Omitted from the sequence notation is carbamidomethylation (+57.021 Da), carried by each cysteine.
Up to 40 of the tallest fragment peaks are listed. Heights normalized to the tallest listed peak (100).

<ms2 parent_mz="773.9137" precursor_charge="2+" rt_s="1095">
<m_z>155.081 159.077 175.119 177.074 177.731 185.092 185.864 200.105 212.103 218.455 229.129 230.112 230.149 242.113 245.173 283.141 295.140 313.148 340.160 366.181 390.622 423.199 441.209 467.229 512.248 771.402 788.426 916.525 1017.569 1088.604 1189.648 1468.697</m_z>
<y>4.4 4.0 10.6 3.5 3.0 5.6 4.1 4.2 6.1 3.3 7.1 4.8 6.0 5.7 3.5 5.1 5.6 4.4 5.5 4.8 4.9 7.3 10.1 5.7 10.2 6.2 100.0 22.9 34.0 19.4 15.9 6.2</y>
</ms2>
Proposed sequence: GAAGTTATKPVTSSAAR, 90%
Modified residues: none
Elemental formula: C63H111N21O24
Monoisotopic mass: 1545.8111 Da
Precursor error: +1.1 ppm
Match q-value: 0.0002
From protein: Uncharacterized protein (MMYC01_209311, A0A175VU27)
Protein's organism: Madurella mycetomatis
Residues the ladder does not order: G1-A3, G4-T5, P10-A16
Peaks accounted for: [(159.077, "int GT"), (175.119, "y1+"), (200.105, "b3+"), (212.103, "int AGT-H2O"), (229.129, "y2-NH3+"), (230.112, "int AGT"), (230.149, "int TK"), (340.160, "b5-H2O+"), (441.209, "b6-H2O+"), (512.248, "b7-H2O+"), (771.402, "y8-NH3+"), (788.426, "y8+"), (916.525, "y9+"), (1017.569, "y10+"), (1088.604, "y11+"), (1189.648, "y12+")]

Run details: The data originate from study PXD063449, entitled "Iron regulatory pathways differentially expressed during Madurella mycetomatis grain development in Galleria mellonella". The sample is from Madurella mycetomatis. The sample: strain: MM55; material: mycelia; treatment: iron limitation; time: 7 days; medium: iron-deplete yeast nitrogen base with glucose and glutamine, pH 6.5; extract: SDS lysate, FASP tryptic digest. Digested with trypsin. Instrument used: Q Exactive. Fragmentation used: HCD.